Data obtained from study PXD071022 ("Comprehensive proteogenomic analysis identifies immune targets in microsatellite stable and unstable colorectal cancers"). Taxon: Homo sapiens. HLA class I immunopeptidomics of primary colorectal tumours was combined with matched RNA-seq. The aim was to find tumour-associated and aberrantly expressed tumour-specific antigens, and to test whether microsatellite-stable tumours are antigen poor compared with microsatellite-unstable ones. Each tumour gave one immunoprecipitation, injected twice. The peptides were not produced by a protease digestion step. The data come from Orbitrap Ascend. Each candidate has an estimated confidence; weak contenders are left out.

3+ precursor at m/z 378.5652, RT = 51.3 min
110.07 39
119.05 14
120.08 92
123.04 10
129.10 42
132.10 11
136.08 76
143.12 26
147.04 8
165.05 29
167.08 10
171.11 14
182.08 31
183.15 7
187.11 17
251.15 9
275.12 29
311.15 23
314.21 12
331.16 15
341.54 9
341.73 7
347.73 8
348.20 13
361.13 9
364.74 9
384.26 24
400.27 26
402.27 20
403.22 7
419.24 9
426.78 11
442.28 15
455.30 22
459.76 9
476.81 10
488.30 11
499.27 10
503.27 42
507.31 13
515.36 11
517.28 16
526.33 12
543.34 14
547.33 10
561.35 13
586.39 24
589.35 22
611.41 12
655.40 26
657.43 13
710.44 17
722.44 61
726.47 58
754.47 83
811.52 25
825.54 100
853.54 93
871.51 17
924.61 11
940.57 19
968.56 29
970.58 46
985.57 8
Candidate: RRLQTVVVY
Confidence in the match: near certain, 98%
Mods: none
Residues the ladder does not order: R1-T5
Matched peaks: a7 (825.54); b7 (853.54); b6 (754.47); immonium Y (136.08); a6 (726.47); y1 (182.08); b5 (655.40); b8++ (476.81)
Another precursor seems to contribute: RLATFFPRK, 3+, precursor 379.23. Ions: y3 (400.27); b4 (442.28); y4 (547.33); b5 (589.35)